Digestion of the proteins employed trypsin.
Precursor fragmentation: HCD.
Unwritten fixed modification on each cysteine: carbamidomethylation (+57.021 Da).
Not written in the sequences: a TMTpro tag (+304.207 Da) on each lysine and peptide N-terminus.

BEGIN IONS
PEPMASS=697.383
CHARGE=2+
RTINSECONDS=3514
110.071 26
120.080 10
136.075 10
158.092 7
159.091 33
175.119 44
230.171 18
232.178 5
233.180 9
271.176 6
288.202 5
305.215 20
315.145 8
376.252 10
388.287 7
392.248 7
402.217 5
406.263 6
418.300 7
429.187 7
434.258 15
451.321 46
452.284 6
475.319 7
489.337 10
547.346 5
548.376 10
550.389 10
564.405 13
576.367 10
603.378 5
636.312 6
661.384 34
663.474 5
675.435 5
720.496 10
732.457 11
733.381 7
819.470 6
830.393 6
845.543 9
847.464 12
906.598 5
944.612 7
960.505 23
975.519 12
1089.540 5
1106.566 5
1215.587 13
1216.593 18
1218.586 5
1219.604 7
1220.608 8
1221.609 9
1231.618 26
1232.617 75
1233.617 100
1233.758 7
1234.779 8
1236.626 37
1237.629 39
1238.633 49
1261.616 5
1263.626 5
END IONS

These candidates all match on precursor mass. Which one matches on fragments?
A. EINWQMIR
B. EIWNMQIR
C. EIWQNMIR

Selected: A, EINWQMIR. b and y ions matched: 10 for A, 7 for B and 7 for C.

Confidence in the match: 99%
Annotation:
m/z 158.092: y1-NH3
m/z 159.091: imm(W)
m/z 175.119: y1
m/z 271.176: y2-NH3
m/z 288.202: y2
m/z 305.215: intact tag
m/z 402.217: y3-NH3
m/z 406.263: a1
m/z 429.187: NWQ internal
m/z 434.258: b1
m/z 547.346: b2
m/z 661.384: b3
m/z 733.381: y5
m/z 819.470: a4
m/z 830.393: y6-NH3
m/z 847.464: b4
m/z 960.505: y7
m/z 975.519: b5
m/z 1089.540: b6-NH3
m/z 1106.566: b6